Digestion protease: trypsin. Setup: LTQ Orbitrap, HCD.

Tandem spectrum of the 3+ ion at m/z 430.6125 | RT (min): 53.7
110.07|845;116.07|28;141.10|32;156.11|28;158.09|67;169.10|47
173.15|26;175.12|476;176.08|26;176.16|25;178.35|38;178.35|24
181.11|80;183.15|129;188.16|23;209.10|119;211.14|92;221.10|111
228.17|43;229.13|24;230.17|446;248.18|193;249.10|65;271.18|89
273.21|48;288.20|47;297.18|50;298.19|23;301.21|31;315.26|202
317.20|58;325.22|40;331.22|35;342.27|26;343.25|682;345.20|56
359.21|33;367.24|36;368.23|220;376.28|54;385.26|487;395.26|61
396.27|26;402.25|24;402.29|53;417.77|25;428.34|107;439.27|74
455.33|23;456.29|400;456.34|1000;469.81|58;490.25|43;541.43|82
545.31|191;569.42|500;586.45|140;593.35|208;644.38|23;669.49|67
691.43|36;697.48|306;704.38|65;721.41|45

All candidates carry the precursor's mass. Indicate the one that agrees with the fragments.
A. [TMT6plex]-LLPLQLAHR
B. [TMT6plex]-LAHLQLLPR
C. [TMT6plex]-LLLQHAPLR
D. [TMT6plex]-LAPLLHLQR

Answer: C
The b and y ions that match come to 3 for A, 3 for B, 12 for C and 2 for D.

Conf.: 99%
Fragment matches: {"175.12": "y1", "288.20": "y2", "385.26": "y3", "456.29": "y4", "593.35": "y5", "297.18": "y5^2", "721.41": "y6", "343.25": "b1", "456.34": "b2", "569.42": "b3", "697.48": "b4", "417.77": "b5^2", "158.09": "y1-NH3", "271.18": "y2-NH3", "367.24": "y3-H2O", "368.23": "y3-NH3", "439.27": "y4-NH3", "704.38": "y6-NH3", "315.26": "a1", "428.34": "a2", "541.43": "a3", "669.49": "a4", "141.10": "int. AP-CO", "169.10": "int. AP", "181.11": "int. HA-CO", "183.15": "int. PL-CO", "209.10": "int. HA", "211.14": "int. PL", "110.07": "immonium H", "230.17": "tag ion"}